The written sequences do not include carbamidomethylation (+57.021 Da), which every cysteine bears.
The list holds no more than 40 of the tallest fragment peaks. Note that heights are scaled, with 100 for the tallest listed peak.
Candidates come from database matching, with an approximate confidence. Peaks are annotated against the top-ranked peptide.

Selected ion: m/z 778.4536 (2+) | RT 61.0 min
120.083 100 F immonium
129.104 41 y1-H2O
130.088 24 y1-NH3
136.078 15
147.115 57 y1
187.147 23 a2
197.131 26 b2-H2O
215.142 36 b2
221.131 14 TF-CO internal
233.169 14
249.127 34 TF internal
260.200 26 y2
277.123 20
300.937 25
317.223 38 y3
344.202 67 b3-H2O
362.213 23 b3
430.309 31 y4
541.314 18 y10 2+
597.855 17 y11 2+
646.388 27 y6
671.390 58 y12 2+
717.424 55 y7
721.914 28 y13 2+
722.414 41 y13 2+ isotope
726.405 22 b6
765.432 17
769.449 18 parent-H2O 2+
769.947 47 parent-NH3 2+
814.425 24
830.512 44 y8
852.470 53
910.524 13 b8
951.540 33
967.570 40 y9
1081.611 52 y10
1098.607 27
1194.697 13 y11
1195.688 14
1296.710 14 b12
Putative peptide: ITFLNHLASELGLK
How sure: probable
Modified residues: none
Molecular formula: C72H118N18O20
Monoisotopic mass: 1554.8770 Da
Error: +10.1 ppm
Intensity explained: 81%
Bonds covered: 12 of 13
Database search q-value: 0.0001
Species: Brochothrix thermosphacta
Order not fixed by the main ion series: S9-E10

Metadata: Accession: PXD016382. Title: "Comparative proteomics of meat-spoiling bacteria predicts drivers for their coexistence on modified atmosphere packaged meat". Conditions of this sample: material: bacterial cells; medium: meat simulation medium; time: exponential growth phase. Proteins were subjected to digestion with trypsin. Instrument: Q Exactive HF-X (fragmentation by HCD).